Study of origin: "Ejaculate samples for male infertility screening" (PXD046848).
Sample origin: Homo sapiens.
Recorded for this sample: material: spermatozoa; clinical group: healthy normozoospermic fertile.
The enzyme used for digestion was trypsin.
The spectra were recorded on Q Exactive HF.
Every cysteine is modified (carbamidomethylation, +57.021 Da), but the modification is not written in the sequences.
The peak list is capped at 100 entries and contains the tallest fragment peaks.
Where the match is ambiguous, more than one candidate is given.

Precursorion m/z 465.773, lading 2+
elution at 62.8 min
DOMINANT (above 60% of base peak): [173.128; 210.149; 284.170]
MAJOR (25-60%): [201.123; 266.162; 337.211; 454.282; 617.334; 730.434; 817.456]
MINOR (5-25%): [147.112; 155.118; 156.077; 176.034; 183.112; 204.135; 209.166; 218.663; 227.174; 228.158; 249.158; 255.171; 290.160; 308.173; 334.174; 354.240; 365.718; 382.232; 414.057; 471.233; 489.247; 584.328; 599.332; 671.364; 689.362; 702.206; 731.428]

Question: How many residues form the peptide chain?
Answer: 8 residues in total.

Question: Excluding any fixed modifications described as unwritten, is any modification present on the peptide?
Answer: None to report.

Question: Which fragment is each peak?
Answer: y(1) +K = 147.11 | y(2) +H = 284.17 | y(4) +GI = 454.28 | y(5) +Y = 617.33 | y(6) +L = 730.43 | y(6)^2 = 365.72 | y(7) +S = 817.46 | b(2) +LS = 201.12 | y(2)-H2O = 266.16 | b(2)-H2O = 183.11 | a(2) = 173.13 | internal GIH = 308.17 | internal LYG = 334.17 | internal YGIH = 471.23

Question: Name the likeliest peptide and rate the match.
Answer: LSLYGIHK (confidence 99%)

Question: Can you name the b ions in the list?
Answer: b2.

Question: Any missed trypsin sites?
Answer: No.

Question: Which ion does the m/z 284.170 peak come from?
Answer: You are looking at y(2) at m/z 284.170, which corresponds to the last 2 residues (HK), charge 1+.

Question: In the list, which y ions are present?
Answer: y1, y2, y4, y5, y6 and y7.